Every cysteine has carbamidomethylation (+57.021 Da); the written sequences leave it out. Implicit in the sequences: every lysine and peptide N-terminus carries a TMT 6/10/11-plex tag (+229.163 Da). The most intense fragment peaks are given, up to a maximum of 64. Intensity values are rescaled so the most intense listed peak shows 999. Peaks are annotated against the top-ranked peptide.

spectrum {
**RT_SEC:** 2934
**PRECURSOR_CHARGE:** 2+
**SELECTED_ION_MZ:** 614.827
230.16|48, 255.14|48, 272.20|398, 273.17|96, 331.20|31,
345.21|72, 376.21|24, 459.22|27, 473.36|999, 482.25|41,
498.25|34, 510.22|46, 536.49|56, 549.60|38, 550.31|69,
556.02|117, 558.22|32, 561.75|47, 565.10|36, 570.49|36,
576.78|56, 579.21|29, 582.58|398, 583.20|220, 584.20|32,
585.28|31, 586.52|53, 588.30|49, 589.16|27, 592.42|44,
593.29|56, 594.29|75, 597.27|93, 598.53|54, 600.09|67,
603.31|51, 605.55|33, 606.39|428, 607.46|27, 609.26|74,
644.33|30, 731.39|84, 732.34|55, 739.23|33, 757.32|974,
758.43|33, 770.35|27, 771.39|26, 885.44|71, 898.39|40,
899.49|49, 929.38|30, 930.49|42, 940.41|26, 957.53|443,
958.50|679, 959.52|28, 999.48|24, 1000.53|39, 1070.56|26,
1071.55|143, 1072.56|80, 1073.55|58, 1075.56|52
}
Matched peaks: y2-NH3 at 255.14; y2 at 272.20; b1 at 331.20; b2 at 459.22; b4 at 644.33; b5 at 731.39; y7 at 770.35; y8 at 898.39; b7-NH3 at 940.41; b7 at 957.53
Peptide: TQGQSPEPR (probable, 95%)
Modifications: only the fixed ones; Elemental formula: C48[13C]4H86N15[15N]O18; Monoisotopic mass: 1227.6411 Da; Bond coverage: 5 of 8; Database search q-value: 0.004; Organism: Rattus norvegicus; Observed mass: 1227.639 Da; Termini: one end was not made by the enzyme

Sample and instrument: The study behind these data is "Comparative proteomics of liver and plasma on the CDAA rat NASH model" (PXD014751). The sample analysed here came from Rattus norvegicus. Experimental condition: strain: Han Wistar (RjHan:WI); time: 12 weeks on diet; diet: CDAA and CSAA animals mixed in one TMT plex. Peptides were generated by digestion with trypsin. Peptides were fragmented with CID and the spectra were recorded on Orbitrap Fusion Lumos. Fragment tolerance: 0.5 m/z.